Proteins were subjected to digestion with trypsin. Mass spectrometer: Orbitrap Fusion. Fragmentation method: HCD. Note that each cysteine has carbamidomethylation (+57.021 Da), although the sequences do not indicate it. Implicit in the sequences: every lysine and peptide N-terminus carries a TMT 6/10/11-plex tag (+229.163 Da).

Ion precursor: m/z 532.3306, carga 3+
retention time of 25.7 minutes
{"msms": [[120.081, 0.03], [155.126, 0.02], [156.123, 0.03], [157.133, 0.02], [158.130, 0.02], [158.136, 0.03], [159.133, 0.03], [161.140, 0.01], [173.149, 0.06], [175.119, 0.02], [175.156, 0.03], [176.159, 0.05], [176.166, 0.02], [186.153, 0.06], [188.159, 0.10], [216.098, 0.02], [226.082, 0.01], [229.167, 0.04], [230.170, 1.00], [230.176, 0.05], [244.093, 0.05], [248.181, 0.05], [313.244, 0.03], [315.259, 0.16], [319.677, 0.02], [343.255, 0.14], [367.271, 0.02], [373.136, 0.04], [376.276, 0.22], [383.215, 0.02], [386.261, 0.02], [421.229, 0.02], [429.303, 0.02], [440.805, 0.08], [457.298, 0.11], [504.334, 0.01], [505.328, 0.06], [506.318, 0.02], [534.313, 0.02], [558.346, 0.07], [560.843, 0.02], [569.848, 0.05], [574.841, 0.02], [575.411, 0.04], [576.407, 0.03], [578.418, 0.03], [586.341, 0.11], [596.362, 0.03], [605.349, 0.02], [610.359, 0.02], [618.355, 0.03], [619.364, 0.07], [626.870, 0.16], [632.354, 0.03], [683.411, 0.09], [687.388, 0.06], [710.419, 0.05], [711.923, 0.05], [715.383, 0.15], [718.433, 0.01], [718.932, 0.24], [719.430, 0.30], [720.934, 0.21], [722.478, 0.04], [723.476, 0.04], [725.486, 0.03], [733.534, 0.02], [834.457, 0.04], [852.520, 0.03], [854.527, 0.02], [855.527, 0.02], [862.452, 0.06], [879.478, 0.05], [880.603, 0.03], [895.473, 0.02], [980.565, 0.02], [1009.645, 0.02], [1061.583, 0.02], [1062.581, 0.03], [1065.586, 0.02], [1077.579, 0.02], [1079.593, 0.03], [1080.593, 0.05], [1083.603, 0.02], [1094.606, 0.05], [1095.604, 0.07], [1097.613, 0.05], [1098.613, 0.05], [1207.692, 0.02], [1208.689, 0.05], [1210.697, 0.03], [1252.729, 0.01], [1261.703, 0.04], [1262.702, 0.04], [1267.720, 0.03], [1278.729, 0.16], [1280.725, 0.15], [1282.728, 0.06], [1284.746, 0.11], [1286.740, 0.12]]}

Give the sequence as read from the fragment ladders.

Precursor m/z 532.3306, charge 3+, neutral mass 1593.970 Da.

The y series is read from the C-terminus and starts from water plus a proton (19.018):
y1 376.276: +357.258 = K(+229.16)
y2 733.534: +357.258 = K(+229.16)
y3 880.603: +147.069 = F
y4 1009.645: +129.042 = E
y6 1252.729: +243.084 = a gap that could be D + Q, or E + N, or G + W
Last y ion to whole peptide (MH+): 342.25 = L/I with the terminal +229.16

The b ladder begins at 1.007 (a proton) and is read from the N-terminus:
b1 343.255: +342.248 = L/I with the terminal +229.16
b2 457.298: +114.043 = N
b3 586.341: +129.043 = E
b4 715.383: +129.042 = E
b5 862.452: +147.069 = F
Remaining mass between the last b ion and MH+ - H2O: 714.51 = maybe K(+229.16) + K(+229.16)

The matched peptide reads INEEFKK and has a calculated mass of 1593.970 Da. Caveat: nothing in these steps tells L from I.

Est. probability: 99%
Interpreted peaks: 120.081 is immonium F | 230.170 is intact tag | 315.259 is a1 | 343.255 is b1 | 367.271 is y2(2+) | 373.136 is internal NEE | 376.276 is y1 | 429.303 is a2 | 440.805 is y3(2+) | 457.298 is b2 | 505.328 is y4(2+) | 558.346 is a3 | 560.843 is y5-18(2+) | 569.848 is y5(2+) | 586.341 is b3 | 610.359 is b6(2+) | 618.355 is y6-17(2+) | 626.870 is y6(2+) | 687.388 is a4 | 715.383 is b4 | 733.534 is y2 | 834.457 is a5 | 862.452 is b5 | 880.603 is y3 | 1009.645 is y4 | 1252.729 is y6